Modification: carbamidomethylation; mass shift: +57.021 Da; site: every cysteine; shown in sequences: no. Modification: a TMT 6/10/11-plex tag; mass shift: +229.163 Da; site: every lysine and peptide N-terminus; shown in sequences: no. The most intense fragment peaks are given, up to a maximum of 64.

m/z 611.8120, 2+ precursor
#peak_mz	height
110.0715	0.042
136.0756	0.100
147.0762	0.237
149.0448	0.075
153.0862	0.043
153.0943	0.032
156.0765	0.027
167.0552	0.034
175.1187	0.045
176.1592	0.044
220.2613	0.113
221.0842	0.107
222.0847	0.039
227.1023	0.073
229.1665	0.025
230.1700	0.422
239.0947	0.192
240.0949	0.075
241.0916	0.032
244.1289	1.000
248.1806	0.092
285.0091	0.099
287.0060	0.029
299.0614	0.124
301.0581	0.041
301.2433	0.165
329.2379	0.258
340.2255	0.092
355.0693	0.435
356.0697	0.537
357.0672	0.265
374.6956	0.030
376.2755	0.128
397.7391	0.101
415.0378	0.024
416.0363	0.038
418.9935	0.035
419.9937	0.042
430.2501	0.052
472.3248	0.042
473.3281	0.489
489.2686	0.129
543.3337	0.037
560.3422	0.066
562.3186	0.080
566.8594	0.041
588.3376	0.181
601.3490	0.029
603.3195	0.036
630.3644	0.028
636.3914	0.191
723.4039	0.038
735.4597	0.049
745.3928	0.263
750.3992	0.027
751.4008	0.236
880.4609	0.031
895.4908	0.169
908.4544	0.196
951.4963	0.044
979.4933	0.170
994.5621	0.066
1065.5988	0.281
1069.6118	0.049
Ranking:
- AELSDYAPQ (confidence 0.99)
Modifications: only the fixed ones; Explained intensity: 32%; Backbone bonds with an ion: 7 of 8; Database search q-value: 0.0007; Protein match: Polyribonucleotide nucleotidyltransferase (pnp, A0ABX6NLN8); Position in protein: 552-560; Precursor neutral mass: 1221.609 Da; Peptide ends: one end was not made by the enzyme; Residues whose order the peaks leave open: A1-E2
Ions assigned: Imm-Y (136.0756); y1 (147.0762); y2-NH3 (227.1023); intact tag (230.1700); y2 (244.1289); b2 (430.2501); b3 (543.3337); b4 (630.3644); b5 (745.3928); a6 (880.4609); b6 (908.4544); a7 (951.4963); b7 (979.4933)

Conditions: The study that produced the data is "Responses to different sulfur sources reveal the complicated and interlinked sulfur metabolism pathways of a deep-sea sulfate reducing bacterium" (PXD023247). Derived from Oceanidesulfovibrio marinus. Sample details: run type: fraction series; strain: CS1; material: cells. Digest: trypsin. The fragmentation method was HCD, and the measurements were made on Q Exactive Plus.